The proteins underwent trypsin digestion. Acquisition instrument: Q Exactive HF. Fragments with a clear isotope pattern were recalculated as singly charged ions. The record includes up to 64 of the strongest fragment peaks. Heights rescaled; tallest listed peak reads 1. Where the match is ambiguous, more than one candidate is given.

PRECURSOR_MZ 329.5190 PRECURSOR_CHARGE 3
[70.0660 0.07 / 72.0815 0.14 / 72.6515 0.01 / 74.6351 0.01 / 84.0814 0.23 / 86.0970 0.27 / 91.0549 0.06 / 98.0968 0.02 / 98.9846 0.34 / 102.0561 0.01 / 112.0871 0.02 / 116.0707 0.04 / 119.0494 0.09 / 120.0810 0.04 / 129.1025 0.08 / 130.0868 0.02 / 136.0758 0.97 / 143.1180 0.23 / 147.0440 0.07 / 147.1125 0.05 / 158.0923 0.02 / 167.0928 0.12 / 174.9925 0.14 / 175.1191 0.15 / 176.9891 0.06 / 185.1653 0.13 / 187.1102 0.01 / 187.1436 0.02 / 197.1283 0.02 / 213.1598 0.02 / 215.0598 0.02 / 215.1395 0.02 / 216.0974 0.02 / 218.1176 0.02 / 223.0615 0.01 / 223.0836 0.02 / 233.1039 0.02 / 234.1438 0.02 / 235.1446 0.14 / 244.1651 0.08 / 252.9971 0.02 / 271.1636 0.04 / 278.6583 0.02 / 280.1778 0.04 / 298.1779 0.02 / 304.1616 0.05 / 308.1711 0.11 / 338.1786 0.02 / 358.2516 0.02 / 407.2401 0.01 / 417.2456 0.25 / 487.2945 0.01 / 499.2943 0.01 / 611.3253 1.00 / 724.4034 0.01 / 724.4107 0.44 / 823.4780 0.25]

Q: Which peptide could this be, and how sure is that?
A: {"YVIH[+57.0215]IER": "strong, 90%"}

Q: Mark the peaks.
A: Imm-V at 72.0815 | Imm-L/I at 86.0970 | Imm-E at 102.0561 | Imm-R-NH3 at 112.0871 | Imm-Y at 136.0758 | y1-NH3 at 158.0923 | y1 at 175.1191 | internal-VI-CO at 185.1653 | internal-VI at 213.1598 | a2 at 235.1446 | internal-IH[+57.0215]-CO at 280.1778 | y2 at 304.1616 | internal-IH[+57.0215] at 308.1711 | internal-VIH[+57.0215] at 407.2401 | y3 at 417.2456 | y4 at 611.3253 | y5 at 724.4107 | y6 at 823.4780

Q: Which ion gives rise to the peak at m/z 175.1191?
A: Identity of m/z 175.1191: y1 - the last residue (R), charge 1+.

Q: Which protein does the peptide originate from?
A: KOW domain-containing protein (BJF96_g7951, A0A2J8DRD2), residues 78 to 84.

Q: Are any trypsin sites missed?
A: No missed cleavages.

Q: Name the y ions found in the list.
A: y1, y2, y3, y4, y5 and y6.